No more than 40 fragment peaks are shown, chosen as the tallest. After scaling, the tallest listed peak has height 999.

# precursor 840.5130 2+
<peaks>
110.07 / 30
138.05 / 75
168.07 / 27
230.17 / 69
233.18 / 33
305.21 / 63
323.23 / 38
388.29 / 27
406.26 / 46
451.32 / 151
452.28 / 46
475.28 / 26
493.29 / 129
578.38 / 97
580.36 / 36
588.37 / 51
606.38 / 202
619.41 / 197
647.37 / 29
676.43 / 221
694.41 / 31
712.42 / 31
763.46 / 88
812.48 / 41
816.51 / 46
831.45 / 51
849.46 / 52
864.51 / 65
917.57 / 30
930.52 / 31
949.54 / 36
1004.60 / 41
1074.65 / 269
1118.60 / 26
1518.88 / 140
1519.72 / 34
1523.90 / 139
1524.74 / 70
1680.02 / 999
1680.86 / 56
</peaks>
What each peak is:
  451.32 y(1) +K[TMTpro]
  676.43 y(3) +PQ
  763.46 y(4) +S
  864.51 y(5) +T
  1074.65 y(7) +PL
  406.26 b(1) +[TMTpro]-T
  493.29 b(2) +S
  606.38 b(3) +I
  816.51 b(5) +PL
  917.57 b(6) +T
  1004.60 b(7) +S
  475.28 b(2)-H2O
  588.37 b(3)-H2O
  578.38 a(3)
  1680.02 parent
  305.21 cleaved tag
Candidate: [TMTpro]-TSIPLTSPQK[TMTpro]
Confidence: near certain
Competing matches: none
Mods: a TMTpro tag on the N-terminus and a TMTpro tag on K10; Formula: C63[13C]14H132N14[15N]4O22; Precursor error: -0.0 ppm; Bonds covered: 7 of 9; Protein: Ganglioside GM2 activator (Gm2a, A0A8I6A5G9); Protein's organism: Rattus norvegicus; Neutral mass: 1679.011 Da; Order not shown by the fragments: P4-L5, P8-Q9

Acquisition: The material is from Rattus norvegicus. Sample details: material: hippocampus; time: young adult (8 weeks old at start); tmt mix: ethanol gavage and water gavage rats; fraction: 12. enzyme=trypsin. Mass spectrometer used: Q Exactive HF.